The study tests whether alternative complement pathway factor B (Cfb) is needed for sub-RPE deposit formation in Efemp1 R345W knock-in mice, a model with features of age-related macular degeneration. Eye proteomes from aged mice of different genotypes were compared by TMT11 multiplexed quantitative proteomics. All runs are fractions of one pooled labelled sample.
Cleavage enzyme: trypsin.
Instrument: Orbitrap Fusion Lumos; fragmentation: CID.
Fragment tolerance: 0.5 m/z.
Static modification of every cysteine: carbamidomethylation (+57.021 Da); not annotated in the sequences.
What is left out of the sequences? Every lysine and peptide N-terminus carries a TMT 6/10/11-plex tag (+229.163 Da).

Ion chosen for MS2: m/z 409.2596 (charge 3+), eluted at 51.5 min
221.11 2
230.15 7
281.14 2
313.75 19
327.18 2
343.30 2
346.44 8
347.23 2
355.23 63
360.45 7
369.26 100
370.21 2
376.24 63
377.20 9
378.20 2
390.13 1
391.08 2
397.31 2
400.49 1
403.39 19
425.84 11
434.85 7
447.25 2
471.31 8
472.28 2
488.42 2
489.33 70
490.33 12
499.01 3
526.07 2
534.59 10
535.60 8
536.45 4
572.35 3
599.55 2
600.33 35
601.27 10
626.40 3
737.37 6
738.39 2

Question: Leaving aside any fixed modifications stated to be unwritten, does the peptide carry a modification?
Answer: No modification to report.

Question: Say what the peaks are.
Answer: 376.24 = y1 | 489.33 = y2 | 626.40 = y3 | 313.75 = y3^2 | 434.85 = y5^2 | 600.33 = b4 | 737.37 = b5 | 369.26 = b5^2 | 425.84 = b6^2 | 403.39 = prec-H2O^3 | 377.20 = y1 13C | 490.33 = y2 13C | 601.27 = b4 13C | 738.39 = b5 13C

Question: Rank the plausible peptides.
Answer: AGLEHLK
Estimated confidence: 0.90
Also possible: DIAAHIK, probability 0.05

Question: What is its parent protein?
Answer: Golgb1 protein (Golgb1, B2RWW2), residues 1371 to 1377.